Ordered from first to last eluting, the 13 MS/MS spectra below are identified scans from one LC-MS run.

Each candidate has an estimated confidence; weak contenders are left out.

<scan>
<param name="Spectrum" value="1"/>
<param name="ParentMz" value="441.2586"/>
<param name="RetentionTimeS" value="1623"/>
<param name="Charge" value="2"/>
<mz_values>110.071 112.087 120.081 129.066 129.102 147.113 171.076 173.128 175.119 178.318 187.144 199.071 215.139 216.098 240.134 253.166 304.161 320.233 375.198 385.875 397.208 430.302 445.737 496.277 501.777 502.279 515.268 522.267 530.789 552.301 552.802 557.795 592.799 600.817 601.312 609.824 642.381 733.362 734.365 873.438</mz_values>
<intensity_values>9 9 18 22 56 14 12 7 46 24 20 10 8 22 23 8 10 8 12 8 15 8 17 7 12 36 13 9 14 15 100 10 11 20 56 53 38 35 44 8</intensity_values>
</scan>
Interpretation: (pyro)-QKPDLAVK [0.90]
Chemical formula: C40H68N10O12; Explained intensity: 16%
What each peak is: y1-H2O (129.102), y1 (147.113), b2 (240.134), y4 (430.302), y6 (642.381)

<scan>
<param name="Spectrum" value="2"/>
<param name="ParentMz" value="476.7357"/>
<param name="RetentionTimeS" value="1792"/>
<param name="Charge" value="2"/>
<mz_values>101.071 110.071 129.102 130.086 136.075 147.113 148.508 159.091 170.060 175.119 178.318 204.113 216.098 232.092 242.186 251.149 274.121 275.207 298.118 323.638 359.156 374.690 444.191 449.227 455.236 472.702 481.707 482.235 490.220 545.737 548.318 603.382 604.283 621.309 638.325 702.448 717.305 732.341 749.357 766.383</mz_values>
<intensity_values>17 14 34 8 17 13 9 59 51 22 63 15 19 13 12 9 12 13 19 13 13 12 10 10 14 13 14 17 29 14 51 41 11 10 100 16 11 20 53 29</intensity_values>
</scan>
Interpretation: WQGVYGSR [0.99]
Chemical formula: C43H61N13O12; Explained intensity: 39%
What each peak is: imm Q (101.071), imm Y (136.075), imm W (159.091), y1 (175.119), b2-NH3 (298.118), y7-H2O^2 (374.690), y4 (482.235), y6-NH3 (621.309), y6 (638.325), y7-NH3 (749.357), y7 (766.383)

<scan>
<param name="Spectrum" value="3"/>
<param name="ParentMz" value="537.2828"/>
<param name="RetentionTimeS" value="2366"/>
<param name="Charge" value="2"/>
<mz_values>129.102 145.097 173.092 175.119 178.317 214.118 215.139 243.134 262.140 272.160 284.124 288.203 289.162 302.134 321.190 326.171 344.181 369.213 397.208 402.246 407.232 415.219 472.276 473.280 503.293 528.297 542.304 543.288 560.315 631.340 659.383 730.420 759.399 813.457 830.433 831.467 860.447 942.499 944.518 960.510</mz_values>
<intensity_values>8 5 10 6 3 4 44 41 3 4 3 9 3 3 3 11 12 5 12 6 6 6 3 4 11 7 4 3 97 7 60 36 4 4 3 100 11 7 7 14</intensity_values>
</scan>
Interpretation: VNTQDIDLR [0.90]
Chemical formula: C44H76N14O17; Explained intensity: 7%
What each peak is: y1 (175.119), b2 (214.118), y2 (288.203), y5 (631.340), y6 (759.399), y7 (860.447)
Likely also present: LETAVGTLNR (2+, m/z 537.30): b2 (243.134), y2 (289.162), b3 (344.181), y3 (402.246), b4 (415.219), y4 (503.293), y5 (560.315), y6 (659.383), y7 (730.420), y8 (831.467), y9 (960.510)

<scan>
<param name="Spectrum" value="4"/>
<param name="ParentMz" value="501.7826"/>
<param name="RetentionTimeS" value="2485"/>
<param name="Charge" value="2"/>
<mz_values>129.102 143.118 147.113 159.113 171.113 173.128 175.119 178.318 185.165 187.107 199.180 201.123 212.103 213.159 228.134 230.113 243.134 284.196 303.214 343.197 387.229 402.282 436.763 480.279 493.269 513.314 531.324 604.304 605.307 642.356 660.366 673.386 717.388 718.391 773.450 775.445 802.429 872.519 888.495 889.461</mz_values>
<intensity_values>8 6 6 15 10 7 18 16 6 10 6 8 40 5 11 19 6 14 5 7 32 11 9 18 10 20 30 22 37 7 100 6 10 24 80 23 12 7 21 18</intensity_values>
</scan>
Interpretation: SAAIEEVKR [0.99]
Chemical formula: C42H75N13O15; Explained intensity: 53%
What each peak is: y1 (175.119), b3-H2O (212.103), b3 (230.113), int IE (243.134), y2 (303.214), b4 (343.197), y6^2 (387.229), y3 (402.282), prec-NH3^2 (493.269), y4-H2O (513.314), y4 (531.324), y5-H2O (642.356), y5 (660.366), y6 (773.450)

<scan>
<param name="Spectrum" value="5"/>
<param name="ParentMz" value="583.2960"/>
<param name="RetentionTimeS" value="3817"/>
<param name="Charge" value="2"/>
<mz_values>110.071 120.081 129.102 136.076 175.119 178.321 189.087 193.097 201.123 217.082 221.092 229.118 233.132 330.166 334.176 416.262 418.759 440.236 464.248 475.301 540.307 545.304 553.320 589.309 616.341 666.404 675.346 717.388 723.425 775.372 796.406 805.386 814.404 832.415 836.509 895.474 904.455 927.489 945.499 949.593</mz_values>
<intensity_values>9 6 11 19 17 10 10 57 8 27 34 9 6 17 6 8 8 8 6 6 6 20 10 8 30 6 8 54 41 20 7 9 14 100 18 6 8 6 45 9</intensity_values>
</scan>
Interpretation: GYLDTAEQLR [0.99]
Chemical formula: C50H80N14O18; Explained intensity: 69%
What each peak is: imm Y (136.076), y1 (175.119), int DT-CO (189.087), a2 (193.097), int LD-CO (201.123), int DT (217.082), b2 (221.092), int LD (229.118), int LDT (330.166), b3 (334.176), y3 (416.262), y8-H2O^2 (464.248), y4 (545.304), y5 (616.341), y6 (717.388), y7-H2O (814.404), y7 (832.415), y8-H2O (927.489), y8 (945.499)

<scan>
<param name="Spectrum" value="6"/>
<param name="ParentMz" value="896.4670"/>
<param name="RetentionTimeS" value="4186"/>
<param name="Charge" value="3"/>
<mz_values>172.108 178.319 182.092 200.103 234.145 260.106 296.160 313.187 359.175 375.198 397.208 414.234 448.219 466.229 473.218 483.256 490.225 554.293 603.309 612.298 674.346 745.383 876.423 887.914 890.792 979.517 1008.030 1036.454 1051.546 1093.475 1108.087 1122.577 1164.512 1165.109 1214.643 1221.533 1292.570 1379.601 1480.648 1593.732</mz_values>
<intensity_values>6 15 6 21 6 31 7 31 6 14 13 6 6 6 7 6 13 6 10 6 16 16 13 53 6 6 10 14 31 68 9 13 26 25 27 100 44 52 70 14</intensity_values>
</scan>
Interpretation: MQVNISGHQLEVTKPLREYTESK [0.90]
Chemical formula: C116H191N33O38S; Explained intensity: 21%
What each peak is: y2 (234.145), b2 (260.106), b3 (359.175), b4 (473.218), prec-NH3^3 (890.792), y16^2 (979.517), y17^2 (1008.030), y18^2 (1051.546), y19^2 (1108.087), y9 (1122.577), y20^2 (1165.109), y21^2 (1214.643)
Likely also present: QAITSAGAGC(cam)MAALDAER (2+, m/z 896.92): b2 (200.103), b3 (313.187), y3 (375.198), b4 (414.234), y4 (490.225), y5 (603.309), y6 (674.346), y7 (745.383), y8 (876.423), y9 (1036.454), y10 (1093.475), y11 (1164.512), y12 (1221.533), y13 (1292.570), y14 (1379.601), y15 (1480.648), y16 (1593.732)

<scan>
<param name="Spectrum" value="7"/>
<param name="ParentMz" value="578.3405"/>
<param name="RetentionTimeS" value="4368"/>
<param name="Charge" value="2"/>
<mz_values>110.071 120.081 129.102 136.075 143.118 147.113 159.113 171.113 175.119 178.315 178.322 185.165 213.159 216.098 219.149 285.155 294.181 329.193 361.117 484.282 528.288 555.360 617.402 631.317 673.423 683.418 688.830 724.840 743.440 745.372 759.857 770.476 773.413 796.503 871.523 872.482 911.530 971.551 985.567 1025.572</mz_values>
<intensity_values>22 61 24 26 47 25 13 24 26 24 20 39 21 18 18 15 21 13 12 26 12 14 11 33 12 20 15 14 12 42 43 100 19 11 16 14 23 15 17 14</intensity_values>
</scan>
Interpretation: GLNTPSIAAALK [0.90]
Chemical formula: C51H90N14O16; Explained intensity: 32%
What each peak is: y1-H2O (129.102), a2 (143.118), y1 (147.113), b2 (171.113), b3 (285.155), y10-H2O^2 (484.282), y7 (673.423), y8 (770.476), y9 (871.523), y10 (985.567)
Likely also present: MNDLQLLGPR (2+, m/z 578.81): y1 (175.119), y3 (329.193), b3 (361.117), y5 (555.360), y6 (683.418), y7 (796.503), y8 (911.530), y9 (1025.572)

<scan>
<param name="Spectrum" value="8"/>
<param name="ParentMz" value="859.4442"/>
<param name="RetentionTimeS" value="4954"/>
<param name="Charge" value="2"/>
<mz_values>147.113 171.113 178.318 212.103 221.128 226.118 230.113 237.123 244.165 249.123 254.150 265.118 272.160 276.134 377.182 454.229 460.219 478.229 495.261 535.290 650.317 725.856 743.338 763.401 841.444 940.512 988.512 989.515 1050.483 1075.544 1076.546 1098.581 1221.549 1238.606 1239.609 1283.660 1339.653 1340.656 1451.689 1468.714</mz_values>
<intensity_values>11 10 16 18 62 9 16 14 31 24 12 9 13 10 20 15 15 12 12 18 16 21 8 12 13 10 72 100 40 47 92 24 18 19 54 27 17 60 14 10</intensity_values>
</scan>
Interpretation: AVTYGQGTVAYSYIPK [0.90]
Chemical formula: C80H120N18O24; Explained intensity: 15%
What each peak is: y1 (147.113), b2 (171.113), y2 (244.165), b3-H2O (254.150), b3 (272.160), y7 (841.444), y8 (940.512), y10 (1098.581), y12 (1283.660)
Likely also present: TFQTYSPQIDSMAVK (2+, m/z 858.42): b2 (249.123), b3 (377.182), b4 (478.229), y5 (535.290), y6 (650.317), y7 (763.401), y9 (988.512), y10 (1075.544), y11 (1238.606), y12 (1339.653)

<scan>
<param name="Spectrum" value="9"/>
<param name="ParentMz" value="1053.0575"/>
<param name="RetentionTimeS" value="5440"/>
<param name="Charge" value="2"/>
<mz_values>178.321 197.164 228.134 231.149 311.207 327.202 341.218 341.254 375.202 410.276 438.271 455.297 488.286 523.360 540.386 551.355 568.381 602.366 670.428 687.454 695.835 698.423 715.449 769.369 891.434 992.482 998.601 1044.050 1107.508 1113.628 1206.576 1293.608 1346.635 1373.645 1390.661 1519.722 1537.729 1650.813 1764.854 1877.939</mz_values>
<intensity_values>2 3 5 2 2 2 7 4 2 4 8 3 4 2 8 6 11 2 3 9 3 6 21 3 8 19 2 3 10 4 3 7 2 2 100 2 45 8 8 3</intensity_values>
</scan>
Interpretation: KVLNIFPSVDTPTC(cam)ATSVR [0.99]
Chemical formula: C92H153N25O29S; Explained intensity: 94%
What each peak is: int LN (228.134), int VLN (327.202), int LNI (341.218), b3 (341.254), int NIF (375.202), b4-NH3 (438.271), b4 (455.297), int LNIF (488.286), a5 (540.386), b5-NH3 (551.355), b5 (568.381), a6 (687.454), y13^2 (695.835), b6-NH3 (698.423), b6 (715.449), y14^2 (769.369), y8 (891.434), y9 (992.482), b9 (998.601), prec-H2O^2 (1044.050), y10 (1107.508), b10 (1113.628), y11 (1206.576), y12 (1293.608), y13-NH3 (1373.645), y13 (1390.661), y14-H2O (1519.722), y14 (1537.729), y15 (1650.813), y16 (1764.854), y17 (1877.939)

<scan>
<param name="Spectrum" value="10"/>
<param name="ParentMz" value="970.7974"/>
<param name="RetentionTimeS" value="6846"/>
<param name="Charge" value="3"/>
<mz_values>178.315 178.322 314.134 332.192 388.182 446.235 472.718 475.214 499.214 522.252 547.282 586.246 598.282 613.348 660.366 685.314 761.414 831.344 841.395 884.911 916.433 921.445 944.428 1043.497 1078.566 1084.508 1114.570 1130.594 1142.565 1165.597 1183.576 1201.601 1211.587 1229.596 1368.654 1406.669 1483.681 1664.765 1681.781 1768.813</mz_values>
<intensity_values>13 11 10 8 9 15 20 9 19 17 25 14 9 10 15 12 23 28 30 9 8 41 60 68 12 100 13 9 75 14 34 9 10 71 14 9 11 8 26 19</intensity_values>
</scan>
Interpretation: M(ox)DRPEWIVVSPTDGQVYC(cam)TLTNNAK [0.99]
Chemical formula: C125H196N34O42S2; Explained intensity: 89%
What each peak is: b5-H2O^2 (314.134), y3 (332.192), y4 (446.235), b7^2 (472.718), int PTDGQ (499.214), b8^2 (522.252), y5 (547.282), int PTDGQV (598.282), y6 (660.366), y7 (761.414), b6 (831.344), y15^2 (841.395), y16^2 (884.911), a7 (916.433), y8 (921.445), b7 (944.428), b8 (1043.497), b9-CH4SO (1078.566), y9 (1084.508), a9 (1114.570), b9 (1142.565), b10-CH4SO (1165.597), y10 (1183.576), a10 (1201.601), b10-H2O (1211.587), b10 (1229.596), y12 (1368.654), y13 (1483.681), y15-NH3 (1664.765), y15 (1681.781), y16 (1768.813)

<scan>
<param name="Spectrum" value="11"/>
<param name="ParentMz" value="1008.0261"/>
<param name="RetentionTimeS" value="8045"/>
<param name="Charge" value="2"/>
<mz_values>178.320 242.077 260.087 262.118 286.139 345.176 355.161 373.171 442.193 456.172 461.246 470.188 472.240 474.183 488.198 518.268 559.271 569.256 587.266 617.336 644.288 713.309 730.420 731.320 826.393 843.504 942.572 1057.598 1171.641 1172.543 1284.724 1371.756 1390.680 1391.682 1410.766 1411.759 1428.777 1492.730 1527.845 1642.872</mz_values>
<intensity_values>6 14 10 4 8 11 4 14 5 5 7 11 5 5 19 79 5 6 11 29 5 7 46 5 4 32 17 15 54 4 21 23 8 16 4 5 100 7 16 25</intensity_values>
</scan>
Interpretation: DSGIDVGSINDVILVGGQTR [0.99]
Chemical formula: C84H143N25O32; Explained intensity: 91%
What each peak is: b3-H2O (242.077), b3 (260.087), int GID (286.139), a4 (345.176), b4-H2O (355.161), b4 (373.171), y4 (461.246), b5-H2O (470.188), b5 (488.198), y5 (518.268), a6 (559.271), b6-H2O (569.256), b6 (587.266), y6 (617.336), b7 (644.288), b8-H2O (713.309), y7 (730.420), b8 (731.320), b9-H2O (826.393), y8 (843.504), y9 (942.572), y10 (1057.598), y11 (1171.641), b12 (1172.543), y12 (1284.724), y13 (1371.756), y14-H2O (1410.766), y14-NH3 (1411.759), y14 (1428.777), y15 (1527.845), y16 (1642.872)

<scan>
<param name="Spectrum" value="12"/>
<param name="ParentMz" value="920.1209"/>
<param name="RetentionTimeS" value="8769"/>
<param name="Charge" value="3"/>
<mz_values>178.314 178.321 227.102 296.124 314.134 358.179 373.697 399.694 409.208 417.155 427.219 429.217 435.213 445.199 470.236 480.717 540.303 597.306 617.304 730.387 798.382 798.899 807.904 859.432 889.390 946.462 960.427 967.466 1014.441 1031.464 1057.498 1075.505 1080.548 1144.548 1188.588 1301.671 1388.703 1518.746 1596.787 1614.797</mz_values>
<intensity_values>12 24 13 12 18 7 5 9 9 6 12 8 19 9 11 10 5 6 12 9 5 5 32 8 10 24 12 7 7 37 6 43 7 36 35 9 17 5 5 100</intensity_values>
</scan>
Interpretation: APM(ox)ISVNC(cam)AAIPESLIESELFGHEK [0.98]
Chemical formula: C120H192N30O40S2; Explained intensity: 83%
What each peak is: int PE (227.102), int PES-H2O (296.124), int PES (314.134), int PM(ox)I (358.179), int NC(cam)AA (417.155), int IPES (427.219), b4 (429.217), y4 (470.236), int PESLI (540.303), b6-H2O (597.306), y5 (617.304), y6 (730.387), y14-H2O^2 (798.899), y14^2 (807.904), y7 (859.432), b8 (889.390), y8 (946.462), b9 (960.427), b10-CH4SO (967.466), b10-NH3 (1014.441), b10 (1031.464), y9-H2O (1057.498), y9 (1075.505), b11-CH4SO (1080.548), b11 (1144.548), y10 (1188.588), y11 (1301.671), y12 (1388.703), y14-H2O (1596.787), y14 (1614.797)

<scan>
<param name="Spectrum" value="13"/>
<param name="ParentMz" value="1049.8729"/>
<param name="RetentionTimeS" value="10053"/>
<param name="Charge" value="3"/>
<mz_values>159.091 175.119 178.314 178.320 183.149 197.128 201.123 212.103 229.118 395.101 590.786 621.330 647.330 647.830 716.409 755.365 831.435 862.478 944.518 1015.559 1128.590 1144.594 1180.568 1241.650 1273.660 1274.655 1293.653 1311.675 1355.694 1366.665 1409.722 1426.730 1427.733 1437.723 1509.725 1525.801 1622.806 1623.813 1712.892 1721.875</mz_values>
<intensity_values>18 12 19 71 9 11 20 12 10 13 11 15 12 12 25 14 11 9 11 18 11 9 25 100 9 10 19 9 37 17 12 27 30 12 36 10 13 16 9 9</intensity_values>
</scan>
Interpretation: DIDVLEMHNLLTDIVANPEALDWILER [0.99]
Chemical formula: C140H223N35O45S; Explained intensity: 71%
What each peak is: imm W (159.091), y1 (175.119), a2 (201.123), int NP (212.103), b2 (229.118), b10^2 (590.786), y10^2 (621.330), b11^2 (647.330), b11^2 iso1 (647.830), y5 (716.409), b13^2 (755.365), y6 (831.435), y7 (944.518), y8 (1015.559), y9 (1144.594), b10 (1180.568), y10 (1241.650), b11 (1293.653), y11 (1355.694), y12 (1426.730), y12 iso1 (1427.733), b13 (1509.725), y13 (1525.801), b14 (1622.806), b14 iso1 (1623.813), b15 (1721.875)

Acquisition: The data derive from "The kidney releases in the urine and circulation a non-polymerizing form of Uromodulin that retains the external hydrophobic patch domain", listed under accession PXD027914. Sample conditions: organism: Homo sapiens; method: Orbitrap Fusion Lumos, trypsin digest, EThcD. The protease here was trypsin. The experiment used HCD for fragmentation.